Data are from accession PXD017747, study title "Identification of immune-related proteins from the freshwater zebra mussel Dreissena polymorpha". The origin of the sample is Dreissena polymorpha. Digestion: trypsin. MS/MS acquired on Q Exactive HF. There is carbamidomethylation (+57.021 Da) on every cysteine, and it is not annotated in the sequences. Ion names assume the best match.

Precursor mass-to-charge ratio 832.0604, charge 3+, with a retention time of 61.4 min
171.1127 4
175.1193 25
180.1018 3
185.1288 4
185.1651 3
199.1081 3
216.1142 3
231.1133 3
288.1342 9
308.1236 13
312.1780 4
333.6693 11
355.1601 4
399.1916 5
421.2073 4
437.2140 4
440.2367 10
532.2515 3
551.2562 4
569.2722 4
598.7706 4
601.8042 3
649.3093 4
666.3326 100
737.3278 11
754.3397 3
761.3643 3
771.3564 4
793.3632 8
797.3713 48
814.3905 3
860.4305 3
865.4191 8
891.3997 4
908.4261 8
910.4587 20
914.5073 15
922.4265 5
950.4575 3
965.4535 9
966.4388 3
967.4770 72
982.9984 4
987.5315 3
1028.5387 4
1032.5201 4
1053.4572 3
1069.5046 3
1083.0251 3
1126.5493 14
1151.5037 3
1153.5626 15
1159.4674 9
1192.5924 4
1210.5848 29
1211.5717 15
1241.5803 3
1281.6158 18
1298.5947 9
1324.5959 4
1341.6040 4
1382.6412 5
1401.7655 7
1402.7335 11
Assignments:
171.11  b2
175.12  y1
312.18  y2
333.67  y5(2+)
355.16  int. PEQ
399.19  y6(2+)
437.21  b4
440.24  y3
551.26  b5
569.27  y4
598.77  b11-NH3(2+)
649.31  y5-NH3
666.33  y5
737.33  b7
797.37  y6
891.40  b8-NH3
908.43  b8
910.46  y7
950.46  y8-NH3
965.45  b9
967.48  y8
1153.56  y9
1210.58  y10
1281.62  y11
1324.60  b13-NH3
1341.60  b13
Peptide candidates:
1. GLEHNDAK[+43.0058]GFTAGWGLMPEQHR: 0.90
Mods: carbamylation on K8
Monoisotopic mass: 2493.1608 Da
Matched intensity: 67%
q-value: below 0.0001
Protein: C3/C5 convertase (DPMN_149684, A0A9D4J5J2)
Protein positions: 543-564
Precursor neutral mass: 2493.159 Da
Residues the ladder does not order: G1-L2, E3-H4, D6-A7, F10-T11